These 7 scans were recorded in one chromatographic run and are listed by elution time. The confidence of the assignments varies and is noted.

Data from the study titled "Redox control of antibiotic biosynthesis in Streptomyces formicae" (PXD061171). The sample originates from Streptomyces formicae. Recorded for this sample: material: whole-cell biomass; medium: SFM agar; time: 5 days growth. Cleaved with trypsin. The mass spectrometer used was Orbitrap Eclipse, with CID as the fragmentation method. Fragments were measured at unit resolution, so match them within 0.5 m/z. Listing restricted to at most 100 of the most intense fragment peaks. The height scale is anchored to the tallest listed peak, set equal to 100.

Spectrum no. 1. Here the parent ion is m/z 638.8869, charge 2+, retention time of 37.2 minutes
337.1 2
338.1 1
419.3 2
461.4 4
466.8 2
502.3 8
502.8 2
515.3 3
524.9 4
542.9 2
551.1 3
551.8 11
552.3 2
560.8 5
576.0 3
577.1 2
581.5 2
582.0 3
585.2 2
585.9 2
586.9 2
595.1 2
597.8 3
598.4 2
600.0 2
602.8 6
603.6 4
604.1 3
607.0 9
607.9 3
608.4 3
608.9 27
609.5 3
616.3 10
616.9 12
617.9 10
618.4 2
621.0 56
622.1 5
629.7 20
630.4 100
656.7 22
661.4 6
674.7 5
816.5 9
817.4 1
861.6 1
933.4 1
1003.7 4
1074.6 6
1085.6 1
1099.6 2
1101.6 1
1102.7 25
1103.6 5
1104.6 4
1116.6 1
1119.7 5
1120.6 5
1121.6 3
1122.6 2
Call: [+304.2071]-RAETVAAVR [99%]
Theoretical neutral mass: 1275.7584 Da | Precursor mass error: +0.7 ppm | Bonds covered: 4 of 8
Fragment matches: 1102.7 b8 | 629.7 precursor-18(2+) | 551.8 b8(2+) | 616.3 y6 | 816.5 y8 | 502.3 b7(2+) | 1074.6 a8 | 661.4 b3 | 1103.6 b8 13C | 1003.7 b7 | 461.4 b1 | 817.4 y8 13C

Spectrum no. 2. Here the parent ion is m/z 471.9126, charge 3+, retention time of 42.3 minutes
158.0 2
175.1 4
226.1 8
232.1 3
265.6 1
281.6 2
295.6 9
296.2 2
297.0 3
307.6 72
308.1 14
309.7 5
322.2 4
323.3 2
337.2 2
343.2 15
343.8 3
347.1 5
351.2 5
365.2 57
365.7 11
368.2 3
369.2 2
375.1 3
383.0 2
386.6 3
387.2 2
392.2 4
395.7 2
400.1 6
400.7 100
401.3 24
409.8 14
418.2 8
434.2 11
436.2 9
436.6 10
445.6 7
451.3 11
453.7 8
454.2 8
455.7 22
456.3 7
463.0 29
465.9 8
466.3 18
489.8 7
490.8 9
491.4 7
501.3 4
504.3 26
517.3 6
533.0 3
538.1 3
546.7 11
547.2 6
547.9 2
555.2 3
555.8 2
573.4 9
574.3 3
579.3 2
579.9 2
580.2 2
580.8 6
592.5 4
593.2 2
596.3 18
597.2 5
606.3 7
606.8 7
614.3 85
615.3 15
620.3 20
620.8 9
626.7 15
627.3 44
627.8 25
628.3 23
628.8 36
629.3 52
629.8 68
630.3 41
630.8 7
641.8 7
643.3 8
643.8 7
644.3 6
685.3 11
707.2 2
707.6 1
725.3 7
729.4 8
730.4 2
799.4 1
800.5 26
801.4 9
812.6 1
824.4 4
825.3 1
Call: [+304.2071]-ERVENC[+57.0215]FR [99%]
Theoretical neutral mass: 1412.7155 Da | Precursor mass error: +0.3 ppm | Bonds covered: 6 of 7
Fragment matches: 400.7 b4-18(2+) | 800.5 b4-18 | 620.3 b7(2+) | 596.3 y4 | 409.8 b4(2+) | 546.7 b6(2+) | 434.2 b1 | 801.4 b4-18 13C | 573.4 b2-17 | 295.6 b2(2+) | 490.8 y7(2+) | 725.3 y5 | 597.2 y4 13C | 322.2 y2 | 175.1 y1 | 824.4 y6 | 574.3 b2-17 13C | 825.3 y6 13C

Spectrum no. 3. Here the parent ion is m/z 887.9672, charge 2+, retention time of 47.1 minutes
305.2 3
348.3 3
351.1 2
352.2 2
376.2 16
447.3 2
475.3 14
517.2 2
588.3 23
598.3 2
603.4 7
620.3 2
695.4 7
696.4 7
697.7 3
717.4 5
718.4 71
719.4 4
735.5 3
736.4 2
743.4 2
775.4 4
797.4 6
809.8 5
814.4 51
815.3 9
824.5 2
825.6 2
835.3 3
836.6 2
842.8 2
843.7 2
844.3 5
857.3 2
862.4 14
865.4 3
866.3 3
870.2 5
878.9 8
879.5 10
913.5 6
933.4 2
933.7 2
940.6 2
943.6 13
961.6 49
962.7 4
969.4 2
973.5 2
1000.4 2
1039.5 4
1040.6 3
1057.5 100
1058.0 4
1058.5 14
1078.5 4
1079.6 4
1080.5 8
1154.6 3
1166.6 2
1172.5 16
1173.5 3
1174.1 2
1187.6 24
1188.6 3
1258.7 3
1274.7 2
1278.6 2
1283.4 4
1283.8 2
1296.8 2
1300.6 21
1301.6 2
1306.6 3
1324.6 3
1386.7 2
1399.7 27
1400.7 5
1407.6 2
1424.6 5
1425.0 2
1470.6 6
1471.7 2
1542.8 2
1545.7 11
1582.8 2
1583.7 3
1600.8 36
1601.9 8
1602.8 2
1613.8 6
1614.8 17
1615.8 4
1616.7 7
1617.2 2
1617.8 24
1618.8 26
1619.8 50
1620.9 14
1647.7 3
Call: [+304.2071]-AVQDGSVPEAQVDR [99%]
Theoretical neutral mass: 1773.9182 Da | Precursor mass error: +0.9 ppm | Bonds covered: 12 of 13
Fragment matches: 1057.5 y10 | 718.4 b4 | 814.4 y7 | 961.6 b7 | 1600.8 b13 | 1399.7 y13 | 1187.6 b9 | 588.3 y5 | 1300.6 y12 | 376.2 b1 | 1172.5 y11 | 475.3 b2 | 862.4 b6 | 943.6 b7-18 | 815.3 y7 13C | 1601.9 b13 13C | 878.9 precursor-18(2+) | 603.4 b3 | 913.5 y8 | 797.4 y7-17 | 844.3 b6-18 | 1400.7 y13 13C | 717.4 y6 | 962.7 b7 13C | 1039.5 y10-18 | 719.4 b4 13C | 775.4 b5 | 1258.7 b10 | 348.3 a1 | 1173.5 y11 13C | 1583.7 b13-17 | 1154.6 y11-18 | 1188.6 b9 13C | 1000.4 y9 | 1386.7 b11 | 447.3 a2 | 1301.6 y12 13C | 1582.8 b13-18

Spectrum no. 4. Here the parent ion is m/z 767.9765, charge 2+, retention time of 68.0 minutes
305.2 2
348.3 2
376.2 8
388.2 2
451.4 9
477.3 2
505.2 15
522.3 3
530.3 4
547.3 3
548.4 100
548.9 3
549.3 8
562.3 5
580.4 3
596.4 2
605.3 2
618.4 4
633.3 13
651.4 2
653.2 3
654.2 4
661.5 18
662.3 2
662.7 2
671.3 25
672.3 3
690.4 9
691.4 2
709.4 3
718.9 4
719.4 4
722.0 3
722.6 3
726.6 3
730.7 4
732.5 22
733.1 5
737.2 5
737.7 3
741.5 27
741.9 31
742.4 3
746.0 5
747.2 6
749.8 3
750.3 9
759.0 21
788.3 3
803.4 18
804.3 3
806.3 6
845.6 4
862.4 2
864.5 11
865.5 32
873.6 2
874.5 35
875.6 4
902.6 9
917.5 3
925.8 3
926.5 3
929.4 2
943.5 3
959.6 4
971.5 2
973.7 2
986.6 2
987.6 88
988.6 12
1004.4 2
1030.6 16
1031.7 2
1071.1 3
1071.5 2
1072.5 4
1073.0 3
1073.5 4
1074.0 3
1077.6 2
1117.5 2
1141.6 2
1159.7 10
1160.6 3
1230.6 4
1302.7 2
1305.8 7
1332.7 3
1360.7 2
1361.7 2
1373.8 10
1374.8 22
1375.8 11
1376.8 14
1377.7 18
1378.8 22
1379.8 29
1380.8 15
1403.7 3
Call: [+304.2071]-AEGAGLALPK[+304.2071] [99%]
Theoretical neutral mass: 1533.9376 Da | Precursor mass error: +0.6 ppm | Bonds covered: 9 of 9
Fragment matches: 548.4 y2 | 987.6 b8 | 874.5 b7 | 732.5 y4 | 759.0 precursor-18(2+) | 803.4 b6 | 661.5 y3 | 1030.6 y8 | 505.2 b2 | 633.3 b4 | 988.6 b8 13C | 1159.7 y9 | 902.6 y6 | 690.4 b5 | 451.4 y1 | 376.2 b1 | 562.3 b3 | 530.3 y2-18 | 875.6 b7 13C | 845.6 y5 | 959.6 a8 | 804.3 b6 13C | 1160.6 y9 13C | 580.4 y9(2+) | 662.3 y3 13C | 1031.7 y8 13C | 691.4 b5 13C | 477.3 a2 | 348.3 a1

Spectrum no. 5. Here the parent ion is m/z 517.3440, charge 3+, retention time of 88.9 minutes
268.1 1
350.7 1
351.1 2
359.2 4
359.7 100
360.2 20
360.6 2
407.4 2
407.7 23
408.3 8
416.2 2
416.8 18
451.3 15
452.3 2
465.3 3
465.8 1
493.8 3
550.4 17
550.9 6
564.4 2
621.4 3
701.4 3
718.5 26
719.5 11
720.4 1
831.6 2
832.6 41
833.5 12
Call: [+304.2071]-VTLTIPGLK[+304.2071] [99%]
Theoretical neutral mass: 1549.0100 Da | Precursor mass error: +0.1 ppm | Bonds covered: 5 of 8
Fragment matches: 359.7 y4(2+) | 832.6 b5 | 718.5 y4 | 407.7 b5-18(2+) or y5-17(2+) | 550.4 b8(2+) | 451.3 y1 | 833.5 b5 13C | 493.8 b7(2+) | 621.4 y3 | 465.3 b6(2+) | 564.4 y2 | 407.4 y5-18(2+) | 416.2 y5(2+) | 452.3 y1 13C | 831.6 y5

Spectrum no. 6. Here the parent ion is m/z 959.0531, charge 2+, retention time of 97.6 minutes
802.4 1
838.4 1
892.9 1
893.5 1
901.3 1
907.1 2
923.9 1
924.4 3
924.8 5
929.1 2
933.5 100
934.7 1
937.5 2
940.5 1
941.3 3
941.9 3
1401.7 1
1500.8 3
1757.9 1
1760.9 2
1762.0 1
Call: [+304.2071]-IVNEELIGILGGETR [60%]; something else [40%]
Fragment matches: -

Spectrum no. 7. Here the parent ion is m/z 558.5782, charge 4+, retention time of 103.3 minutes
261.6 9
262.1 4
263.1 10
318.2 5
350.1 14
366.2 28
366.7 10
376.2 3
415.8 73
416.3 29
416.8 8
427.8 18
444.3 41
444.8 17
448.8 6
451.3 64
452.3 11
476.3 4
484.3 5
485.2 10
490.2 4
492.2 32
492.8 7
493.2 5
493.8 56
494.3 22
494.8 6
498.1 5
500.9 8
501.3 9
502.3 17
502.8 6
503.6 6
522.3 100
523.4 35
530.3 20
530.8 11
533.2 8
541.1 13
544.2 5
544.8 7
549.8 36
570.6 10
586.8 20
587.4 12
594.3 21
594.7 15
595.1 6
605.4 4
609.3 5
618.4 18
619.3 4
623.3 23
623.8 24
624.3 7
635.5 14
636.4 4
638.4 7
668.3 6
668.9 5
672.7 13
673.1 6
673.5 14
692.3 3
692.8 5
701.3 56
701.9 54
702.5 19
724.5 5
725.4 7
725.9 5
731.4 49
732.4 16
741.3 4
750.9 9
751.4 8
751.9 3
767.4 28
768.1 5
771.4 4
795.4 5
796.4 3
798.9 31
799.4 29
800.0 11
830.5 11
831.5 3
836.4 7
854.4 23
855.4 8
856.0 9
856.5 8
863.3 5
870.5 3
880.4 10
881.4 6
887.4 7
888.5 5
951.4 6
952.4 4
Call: [+304.2071]-IEALVGVDAYNFLAK[+304.2071] [99%]
Theoretical neutral mass: 2230.2859 Da | Precursor mass error: -1.0 ppm | Bonds covered: 9 of 14
Fragment matches: 522.3 y2 | 451.3 y1 | 701.3 y10(2+) | 493.8 b7(2+) | 731.4 b4 | 523.4 y2 13C | 798.9 b12(2+) | 623.8 y8(2+) | 586.8 b9(2+) | 618.4 b3 | 732.4 b4 13C | 635.5 y3 | 672.7 y9(2+) | 830.5 b5 | 452.3 y1 13C | 750.9 y11(2+) | 887.4 b6 | 888.5 b6 13C | 619.3 b3 13C | 636.4 y3 13C | 831.5 b5 13C